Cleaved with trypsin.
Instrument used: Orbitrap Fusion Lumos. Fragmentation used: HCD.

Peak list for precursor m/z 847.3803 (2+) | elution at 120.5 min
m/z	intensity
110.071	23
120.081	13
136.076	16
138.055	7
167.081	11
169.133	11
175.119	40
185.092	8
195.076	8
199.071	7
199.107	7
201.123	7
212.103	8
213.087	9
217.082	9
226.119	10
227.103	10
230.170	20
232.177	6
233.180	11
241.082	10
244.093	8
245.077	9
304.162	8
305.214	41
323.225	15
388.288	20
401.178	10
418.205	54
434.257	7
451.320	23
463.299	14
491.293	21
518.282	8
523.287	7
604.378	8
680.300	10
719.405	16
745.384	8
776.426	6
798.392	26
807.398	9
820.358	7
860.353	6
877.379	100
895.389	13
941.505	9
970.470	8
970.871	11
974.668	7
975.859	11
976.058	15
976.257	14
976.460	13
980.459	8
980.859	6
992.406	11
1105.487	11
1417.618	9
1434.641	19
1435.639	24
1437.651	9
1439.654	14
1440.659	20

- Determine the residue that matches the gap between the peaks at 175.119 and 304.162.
  The gap amounts to 129.043; the matching residue is glutamate (E) at residue mass 129.043.

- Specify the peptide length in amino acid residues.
  11 residues in total.

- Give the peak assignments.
  120.08  imm(F)
175.12  y1
244.09  int DGA
304.16  y2
305.21  tag ion
401.18  y3-NH3
418.21  y3
463.30  a1
491.29  b1
604.38  b2
680.30  y5
719.41  b3
776.43  b4
798.39  prec-H3PO4++
820.36  y7-H3PO4
877.38  y8-H3PO4
992.41  y9-H3PO4
1105.49  y10-H3PO4

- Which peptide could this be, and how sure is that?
  [TMTpro]-WLDGAS[Phospho]FDNER
How sure: 99%

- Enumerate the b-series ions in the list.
  b1, b2, b3 and b4.